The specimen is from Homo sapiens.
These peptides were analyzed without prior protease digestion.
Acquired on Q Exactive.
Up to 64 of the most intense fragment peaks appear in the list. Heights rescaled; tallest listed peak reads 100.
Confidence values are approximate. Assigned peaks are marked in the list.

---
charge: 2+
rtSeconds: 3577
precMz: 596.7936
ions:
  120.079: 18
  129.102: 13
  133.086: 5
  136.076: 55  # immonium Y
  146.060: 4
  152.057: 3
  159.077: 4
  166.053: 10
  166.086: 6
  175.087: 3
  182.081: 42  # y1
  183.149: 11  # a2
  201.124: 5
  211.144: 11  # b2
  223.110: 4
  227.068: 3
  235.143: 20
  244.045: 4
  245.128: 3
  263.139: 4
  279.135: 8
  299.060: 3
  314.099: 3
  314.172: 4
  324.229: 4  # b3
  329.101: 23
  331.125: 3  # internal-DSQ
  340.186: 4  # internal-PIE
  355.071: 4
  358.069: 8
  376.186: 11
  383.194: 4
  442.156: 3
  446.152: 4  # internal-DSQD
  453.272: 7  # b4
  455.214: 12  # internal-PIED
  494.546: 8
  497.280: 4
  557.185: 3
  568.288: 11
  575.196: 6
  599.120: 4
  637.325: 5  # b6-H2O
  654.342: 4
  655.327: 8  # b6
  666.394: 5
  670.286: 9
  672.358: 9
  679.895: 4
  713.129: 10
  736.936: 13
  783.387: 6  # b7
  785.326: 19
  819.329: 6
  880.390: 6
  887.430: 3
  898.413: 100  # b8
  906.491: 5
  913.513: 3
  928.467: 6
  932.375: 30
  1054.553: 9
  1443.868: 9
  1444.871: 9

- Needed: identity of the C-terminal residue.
  Tyrosine, Y.

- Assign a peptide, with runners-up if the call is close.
  #1 LPIEDSQDLY | 0.99

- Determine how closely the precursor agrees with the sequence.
  The calculated m/z comes out at 596.7902, for an error of +5.6 ppm.

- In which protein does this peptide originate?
  Claspin (CLSPN, Q9HAW4), residues 834 to 843.

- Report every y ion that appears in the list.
  y1.

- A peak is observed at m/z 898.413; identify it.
  m/z 898.413 is identified as b8, representing the first 8 residues (LPIEDSQD), charge 1+.